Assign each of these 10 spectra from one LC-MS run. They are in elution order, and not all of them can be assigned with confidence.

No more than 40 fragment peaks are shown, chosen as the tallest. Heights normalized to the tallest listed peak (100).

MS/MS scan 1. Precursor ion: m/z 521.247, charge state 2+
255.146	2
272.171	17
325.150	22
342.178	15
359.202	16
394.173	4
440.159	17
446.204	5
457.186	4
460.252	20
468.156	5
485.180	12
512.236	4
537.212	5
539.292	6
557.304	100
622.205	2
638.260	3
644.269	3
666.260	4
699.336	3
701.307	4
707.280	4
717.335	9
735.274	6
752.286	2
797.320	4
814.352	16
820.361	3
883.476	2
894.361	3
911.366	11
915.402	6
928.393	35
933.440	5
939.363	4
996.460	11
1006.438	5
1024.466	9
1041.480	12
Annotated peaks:
- y2 +PR, 272.171
- y3 +S, 359.202
- y4 +T, 460.252
- y5 +P, 557.304
- y6 +C[+57.0215], 717.335
- y7 +N[-17.0265], 814.352
- y8 +N, 928.393
- b3 +LNN[-17.0265], 325.150
- b4 +C[+57.0215], 485.180
- y2-NH3, 255.146
- y3-NH3, 342.178
- y5-H2O, 539.292
- y7-NH3, 797.320
- y8-NH3, 911.366
- b4-NH3, 468.156
- b6-NH3, 666.260
- a4, 457.186
- prec-H2O++, 512.236
- prec, 1041.480
Peptide matches:
  LNN[-17.0265]C[+57.0215]PTSPR 0.75

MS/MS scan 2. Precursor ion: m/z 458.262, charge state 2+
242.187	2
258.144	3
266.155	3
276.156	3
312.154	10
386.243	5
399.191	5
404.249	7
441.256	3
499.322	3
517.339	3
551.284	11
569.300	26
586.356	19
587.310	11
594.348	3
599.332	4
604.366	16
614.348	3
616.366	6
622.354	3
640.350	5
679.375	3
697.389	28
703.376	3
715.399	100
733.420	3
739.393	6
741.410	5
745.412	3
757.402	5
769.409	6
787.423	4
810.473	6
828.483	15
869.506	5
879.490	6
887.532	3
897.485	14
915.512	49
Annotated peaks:
- y2 +EK, 276.156
- y3 +K, 404.249
- y4 +L, 517.339
- y5 +S, 604.366
- y6 +E[-18.0106], 715.399
- y7 +L, 828.483
- b3 +SLE[-18.0106], 312.154
- b4 +S, 399.191
- b7 +LKE, 769.409
- y2-H2O, 258.144
- y3-H2O, 386.243
- y4-H2O, 499.322
- y5-H2O, 586.356
- y6-H2O, 697.389
- y7-H2O, 810.473
- b6-H2O, 622.354
- a7, 741.410
- prec, 915.512
- int. LK, 242.187
Peptide matches:
  SLE[-18.0106]SLKEK 0.75
  SLES[-18.0106]LKEK 0.15
The peaks do not settle the modification site.

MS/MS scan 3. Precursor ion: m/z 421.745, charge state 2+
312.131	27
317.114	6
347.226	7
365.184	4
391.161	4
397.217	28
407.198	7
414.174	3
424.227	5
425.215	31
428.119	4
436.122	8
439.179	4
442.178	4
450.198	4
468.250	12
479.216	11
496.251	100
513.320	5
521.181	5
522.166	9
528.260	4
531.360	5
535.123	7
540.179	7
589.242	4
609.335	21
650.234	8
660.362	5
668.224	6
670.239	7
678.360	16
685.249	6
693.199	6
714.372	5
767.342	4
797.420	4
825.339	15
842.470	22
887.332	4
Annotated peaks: -
Peptide matches: no reliable match

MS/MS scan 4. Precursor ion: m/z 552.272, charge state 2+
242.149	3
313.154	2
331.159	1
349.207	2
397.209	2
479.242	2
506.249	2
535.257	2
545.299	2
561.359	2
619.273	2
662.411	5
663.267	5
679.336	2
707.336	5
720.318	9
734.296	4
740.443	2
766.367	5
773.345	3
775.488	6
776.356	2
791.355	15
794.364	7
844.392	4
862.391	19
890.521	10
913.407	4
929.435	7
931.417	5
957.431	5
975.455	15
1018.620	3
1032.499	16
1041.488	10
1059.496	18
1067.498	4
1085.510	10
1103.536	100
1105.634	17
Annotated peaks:
- y3 +SYK, 397.209
- y5 +AE[+21.9819], 619.273
- y6 +T, 720.318
- y7 +A, 791.355
- y8 +A, 862.391
- y10 +GL, 1032.499
- b3 +AGL, 242.149
- b8, 707.336
- b9 +S, 794.364
- b10 +Y, 957.431
- y7-H2O, 773.345
- y9-H2O++, 479.242
- b9-H2O, 776.356
- a8, 679.336
- a9, 766.367
- a10, 929.435
- prec, 1103.536
Peptide matches:
  AGLAATAESYK + a sodium ion in place of a proton (+21.982 Da) (site open) 0.90

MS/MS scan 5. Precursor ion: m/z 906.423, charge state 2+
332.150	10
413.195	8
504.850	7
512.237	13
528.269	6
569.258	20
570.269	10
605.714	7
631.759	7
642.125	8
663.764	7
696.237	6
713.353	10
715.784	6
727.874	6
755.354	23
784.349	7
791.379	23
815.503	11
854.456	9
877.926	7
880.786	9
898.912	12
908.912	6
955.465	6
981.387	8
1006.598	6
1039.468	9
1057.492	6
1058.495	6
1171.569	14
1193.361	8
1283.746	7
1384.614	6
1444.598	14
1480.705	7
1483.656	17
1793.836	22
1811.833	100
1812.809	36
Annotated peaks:
- y4, 512.237
- y5 +G, 569.258
- y7 +SV, 755.354
- y9 +TV, 955.465
- y15, 1480.705
- y16++ +T, 791.379
- b3 +TET, 332.150
- b11, 1057.492
- b4-H2O, 413.195
- b11-H2O, 1039.468
- prec, 1811.833
- b11 M+1, 1058.495
Peptide matches:
  TETVN[-17.0265]GQSGTVSVGSDYK 0.25
  TETVNGQ[-17.0265]SGTVSVGSDYK 0.10
The peaks do not settle the modification site.

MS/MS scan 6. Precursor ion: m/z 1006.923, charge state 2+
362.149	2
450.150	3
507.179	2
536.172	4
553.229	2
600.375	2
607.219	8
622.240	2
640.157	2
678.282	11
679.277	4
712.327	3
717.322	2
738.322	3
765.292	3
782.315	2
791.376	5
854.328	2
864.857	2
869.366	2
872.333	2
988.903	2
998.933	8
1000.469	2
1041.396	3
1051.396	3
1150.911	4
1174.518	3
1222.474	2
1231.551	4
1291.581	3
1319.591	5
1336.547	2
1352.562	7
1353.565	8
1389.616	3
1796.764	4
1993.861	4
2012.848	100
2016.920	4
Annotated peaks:
- y6, 678.282
- y7 +I, 791.376
- y10 +GYY, 1174.518
- y11 +G, 1231.551
- y13 +AS, 1389.616
- y16++ +NYA, 869.366
- b8, 782.315
- b12, 1222.474
- b5-NH3, 536.172
- b6-NH3, 607.219
- b8-NH3, 765.292
- b11-H2O, 1041.396
- prec, 2012.848
Peptide matches:
  SMGNYAASGGYYIAC[+57.0215]NADK 0.90

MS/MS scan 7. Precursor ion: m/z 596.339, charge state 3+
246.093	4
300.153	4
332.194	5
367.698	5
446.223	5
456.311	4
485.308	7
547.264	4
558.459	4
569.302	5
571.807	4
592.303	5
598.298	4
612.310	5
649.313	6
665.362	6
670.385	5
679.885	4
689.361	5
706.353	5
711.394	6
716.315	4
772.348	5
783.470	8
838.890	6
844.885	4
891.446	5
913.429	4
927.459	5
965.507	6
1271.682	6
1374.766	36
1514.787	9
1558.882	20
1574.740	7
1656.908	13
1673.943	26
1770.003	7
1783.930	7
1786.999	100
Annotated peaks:
- y3 +NAK, 332.194
- y5 +YP, 592.303
- y6 +N, 706.353
- y11, 1374.766
- y13 +AI, 1558.882
- y14 +D, 1673.943
- b3 +LDA, 300.153
- b6 +IKE, 670.385
- b7 +I, 783.470
- b11++, 679.885
- y14-NH3, 1656.908
- prec, 1786.999
Peptide matches:
  LDAIKEILK[+57.0215]NYPNAK 0.70

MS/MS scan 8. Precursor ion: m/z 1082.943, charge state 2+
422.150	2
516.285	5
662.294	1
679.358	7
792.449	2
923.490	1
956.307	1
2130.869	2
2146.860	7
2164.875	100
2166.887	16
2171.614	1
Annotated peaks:
- y4, 516.285
- y5 +Y, 679.358
- y6 +I, 792.449
- y7 +M, 923.490
- b4, 422.150
Peptide matches:
  C[+57.0215]FGGEDC[+57.0215]EGETMIYNINR 0.90

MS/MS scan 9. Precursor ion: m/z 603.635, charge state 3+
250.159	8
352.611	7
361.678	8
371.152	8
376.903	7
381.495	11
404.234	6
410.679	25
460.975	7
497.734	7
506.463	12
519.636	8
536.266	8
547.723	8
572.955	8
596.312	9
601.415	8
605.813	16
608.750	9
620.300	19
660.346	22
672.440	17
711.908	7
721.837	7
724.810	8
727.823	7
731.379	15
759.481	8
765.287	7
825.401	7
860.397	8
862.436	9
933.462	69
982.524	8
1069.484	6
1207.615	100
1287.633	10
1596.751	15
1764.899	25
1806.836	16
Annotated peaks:
- y5, 601.415
- y6 +A, 672.440
- y7 +S, 759.481
- y11++, 620.300
- y14 +IDE, 1596.751
Peptide matches:
  VLIDEPDTESAISILR with a potassium ion in place of a proton (+37.956 Da); the site is not settled 0.40

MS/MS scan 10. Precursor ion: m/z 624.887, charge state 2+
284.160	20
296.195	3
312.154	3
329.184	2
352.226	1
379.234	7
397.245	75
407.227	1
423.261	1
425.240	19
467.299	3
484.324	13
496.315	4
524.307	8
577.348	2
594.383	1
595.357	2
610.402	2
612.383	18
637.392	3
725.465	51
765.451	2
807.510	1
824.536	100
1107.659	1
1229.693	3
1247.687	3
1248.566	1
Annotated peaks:
- y4, 484.324
- y5 +Q, 612.383
- y6 +I, 725.465
- y7 +V, 824.536
- b3 +T[-18.0106]DL, 312.154
- b4 +I, 425.240
- b5 +V, 524.307
- b6 +I, 637.392
- b7 +Q, 765.451
- y4-NH3, 467.299
- y5-NH3, 595.357
- y7-NH3, 807.510
- b4-H2O, 407.227
- a3, 284.160
- a4, 397.245
- a5, 496.315
Peptide matches:
  T[-18.0106]DLIVIQPLVR 0.50
  TD[-18.0106]LIVIQPLVR 0.35
The peaks do not settle the modification site.

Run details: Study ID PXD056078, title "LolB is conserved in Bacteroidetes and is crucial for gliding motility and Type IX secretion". Taxonomy: Flavobacterium johnsoniae. Digestion was done with trypsin. The data come from timsTOF Pro.